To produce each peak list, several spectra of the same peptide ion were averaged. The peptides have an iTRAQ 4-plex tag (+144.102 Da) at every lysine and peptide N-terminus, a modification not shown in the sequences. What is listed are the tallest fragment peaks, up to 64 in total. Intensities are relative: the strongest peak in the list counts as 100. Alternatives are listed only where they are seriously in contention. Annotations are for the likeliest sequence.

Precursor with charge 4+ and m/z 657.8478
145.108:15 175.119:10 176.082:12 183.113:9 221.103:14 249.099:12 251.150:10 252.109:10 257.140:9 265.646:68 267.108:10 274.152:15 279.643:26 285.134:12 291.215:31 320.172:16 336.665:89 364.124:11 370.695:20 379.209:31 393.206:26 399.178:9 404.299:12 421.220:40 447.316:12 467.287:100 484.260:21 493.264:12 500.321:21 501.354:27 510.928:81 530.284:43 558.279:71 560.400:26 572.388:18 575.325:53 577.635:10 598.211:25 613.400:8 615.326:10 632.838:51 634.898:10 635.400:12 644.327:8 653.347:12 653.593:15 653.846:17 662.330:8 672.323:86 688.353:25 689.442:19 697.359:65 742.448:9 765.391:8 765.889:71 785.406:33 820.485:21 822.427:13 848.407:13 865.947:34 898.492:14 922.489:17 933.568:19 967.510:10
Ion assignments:
- tag ion, 145.108
- y1, 175.119
- internal HE-H2O, 249.099
- internal IH, 251.150
- internal HN, 252.109
- internal FH-CO, 257.140
- internal HE, 267.108
- b1, 274.152
- b3(2+), 279.643
- internal FH, 285.134
- b4(2+), 336.665
- b5(2+), 393.206
- internal FHN, 399.178
- b2, 421.220
- y2, 447.316
- y6(2+), 467.287
- b7-H2O(2+), 484.260
- b7(2+), 493.264
- y11(3+), 510.928
- a3, 530.284
- b3, 558.279
- y3, 560.400
- y8(2+), 575.325
- y13(3+), 577.635
- y14(3+), 615.326
- y9(2+), 632.838
- a4, 644.327
- prec-H2O(4+), 653.347
- prec-NH3(4+), 653.593
- prec-NH3(4+) M+1, 653.846
- b4, 672.323
- y10-H2O(2+), 688.353
- y4, 689.442
- y10(2+), 697.359
- y11(2+), 765.889
- b5, 785.406
- y5, 820.485
- y12(2+), 822.427
- b13(2+), 848.407
- y13(2+), 865.947
- b6, 898.492
- y14(2+), 922.489
- y6, 933.568
- b7-H2O, 967.510
ID: EFHNILSIHEDTDLMELKR
Estimated probability: 0.99
Modified residues: only the fixed ones | Elemental formula: C110[13C]6H186N30[15N]2O35S | Matched intensity: 77%

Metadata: The sample under study is from Plasmodium falciparum. Fragmentation: HCD.